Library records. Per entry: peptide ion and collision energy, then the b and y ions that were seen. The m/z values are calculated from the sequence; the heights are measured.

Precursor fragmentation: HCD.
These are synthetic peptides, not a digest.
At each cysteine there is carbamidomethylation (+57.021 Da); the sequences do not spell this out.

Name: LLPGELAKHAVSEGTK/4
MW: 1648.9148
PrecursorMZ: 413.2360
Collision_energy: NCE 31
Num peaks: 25
147.11 13 y1
227.18 17 b2
248.16 4 y2
261.13 1 y5^2
305.18 12 y3
344.21 1 b10^3
380.88 1 y11^3
414.71 29 y8^2
434.22 3 y4
442.91 2 y13^3
475.26 100 y14^3
478.76 4 y9^2
512.95 1 y15^3
514.28 7 y10^2
521.26 19 y5
570.82 10 y11^2
620.33 13 y6
635.34 7 y12^2
663.85 44 y13^2
691.36 24 y7
712.38 3 y14^2
828.42 12 y8
956.52 2 y9
1027.55 1 y10
1140.64 1 y11

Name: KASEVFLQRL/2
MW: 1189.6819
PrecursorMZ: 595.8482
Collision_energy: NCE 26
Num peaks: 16
132.10 4 y1
200.14 19 b2
287.17 3 b3
288.20 3 y2
416.21 6 b4
416.26 9 y3
515.28 15 b5
529.35 14 y4
530.30 20 b9^2
662.35 6 b6
676.41 45 y5
775.48 30 y6
903.49 4 b8
904.53 15 y7
991.56 100 y8
1062.59 86 y9

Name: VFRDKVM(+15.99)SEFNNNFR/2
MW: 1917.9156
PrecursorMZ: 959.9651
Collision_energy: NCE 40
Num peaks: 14
175.12 100 y1
247.14 38 b2
322.19 26 y2
403.25 51 b3
436.23 17 y3
518.27 67 b4
550.27 22 y4
646.37 47 b5
664.32 20 y5
745.44 23 b6
811.38 61 y6
910.43 12 y14^2
940.43 54 y7
1027.46 51 y8

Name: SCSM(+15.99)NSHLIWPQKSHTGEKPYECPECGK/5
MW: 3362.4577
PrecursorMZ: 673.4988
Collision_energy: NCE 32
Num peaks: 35
147.11 33 y1
204.13 32 y2
248.07 93 b2
295.63 8 y5^2
364.16 66 y3
375.65 5 y6^2
410.64 19 b7^2
467.18 6 b8^2
493.21 11 y4
529.25 6 b13^3
564.58 14 y14^3
570.23 66 y9^2
590.26 97 y5
593.59 12 y15^3
634.28 16 y10^2
636.29 17 y16^3
699.65 8 b18^3
711.32 100 y18^3
727.31 14 y12^2
729.32 8 b12^2
742.35 14 b19^3
750.29 40 y6
773.35 43 y19^3
777.83 26 y13^2
793.37 9 b13^2
811.04 10 y20^3
846.36 20 y14^2
879.33 32 y7
889.88 40 y15^2
905.41 10 b15^2
953.92 20 y16^2
961.45 13 y24^3
1042.40 15 y8
1066.48 35 y18^2
1139.45 50 y9

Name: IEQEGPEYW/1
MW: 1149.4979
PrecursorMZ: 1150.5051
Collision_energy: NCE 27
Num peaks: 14
205.10 6 y1
243.13 7 b2
368.16 50 y2
371.19 18 b3
500.24 12 b4
557.26 14 b5
594.26 100 y4
651.28 71 y5
654.31 4 b6
780.32 18 y6
783.35 31 b7
908.38 26 y7
946.42 43 b8
1037.42 4 y8

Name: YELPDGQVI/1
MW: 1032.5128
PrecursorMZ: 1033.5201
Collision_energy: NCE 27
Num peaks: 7
293.11 11 b2
406.20 9 b3
628.33 100 y6
675.30 5 b6
741.41 44 y7
803.36 24 b7
902.43 27 b8

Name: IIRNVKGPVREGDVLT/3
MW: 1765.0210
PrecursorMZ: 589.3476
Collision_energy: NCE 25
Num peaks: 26
120.07 39 y1
227.18 1 b2
233.15 15 y2
298.70 1 b5^2
332.22 1 y3
362.75 5 b6^2
383.28 1 b3
391.26 3 b7^2
439.78 1 b8^2
489.32 1 b9^2
493.27 1 y9^2
497.32 1 b4
521.78 2 y10^2
567.37 1 b10^2
585.83 1 y11^2
596.39 4 b5
631.89 1 b11^2
660.40 1 b12^2
717.91 34 b13^2
724.48 5 b6
767.45 100 b14^2
781.50 1 b7
789.41 1 y7
823.99 74 b15^2
985.53 1 y9
1042.55 3 y10

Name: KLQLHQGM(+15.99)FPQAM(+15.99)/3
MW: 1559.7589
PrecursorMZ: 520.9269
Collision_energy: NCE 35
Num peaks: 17
166.05 100 y1
237.09 31 y2
242.19 2 b2
370.24 2 b3
374.73 1 b6^2
403.24 6 b7^2
462.20 3 y4
476.76 20 b8^2
483.33 3 b4
550.29 31 b9^2
598.82 7 b10^2
620.39 6 b5
662.85 9 b11^2
748.45 2 b6
805.47 2 b7
952.50 3 b8
1099.57 8 b9

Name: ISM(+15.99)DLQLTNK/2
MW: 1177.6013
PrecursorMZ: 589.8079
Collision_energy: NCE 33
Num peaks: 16
147.11 37 y1
201.12 38 b2
261.16 47 y2
348.16 6 b3
362.20 63 y3
463.19 33 b4
475.29 62 y4
489.75 12 y8^2
533.27 25 y9^2
576.27 5 b5
603.35 53 y5
704.33 17 b6
716.43 43 y6
831.46 100 y7
978.49 38 y8
1065.52 83 y9

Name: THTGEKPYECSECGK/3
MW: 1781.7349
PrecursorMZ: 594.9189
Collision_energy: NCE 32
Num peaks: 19
147.11 6 y1
204.13 7 y2
239.11 100 b2
340.16 13 b3
364.16 17 y3
376.19 2 b7^2
457.72 2 b8^2
522.24 3 b9^2
526.23 6 b5
565.22 17 y9^2
580.24 10 y5
629.27 11 y10^2
654.32 5 b6
722.30 25 y12^2
740.27 15 y6
772.82 91 y13^2
869.31 16 y7
1032.38 8 y8
1129.43 38 y9

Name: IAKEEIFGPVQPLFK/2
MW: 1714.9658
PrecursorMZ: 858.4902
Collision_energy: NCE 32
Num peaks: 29
147.11 10 y1
185.13 4 b2
294.18 30 y2
313.22 9 b3
407.27 4 y3
442.27 28 b4
443.26 2 y8^2
504.32 100 y4
571.31 33 b5
606.83 2 b11^2
632.38 7 y5
684.39 20 b6
731.45 1 y6
766.43 23 y13^2
801.95 7 y14^2
828.50 27 y7
831.46 14 b7
885.52 63 y8
888.48 8 b8
985.54 1 b9
1032.59 69 y9
1084.60 3 b10
1145.67 26 y10
1212.66 9 b11
1274.71 23 y11
1309.72 1 b12
1403.76 21 y12
1422.80 2 b13
1531.85 2 y13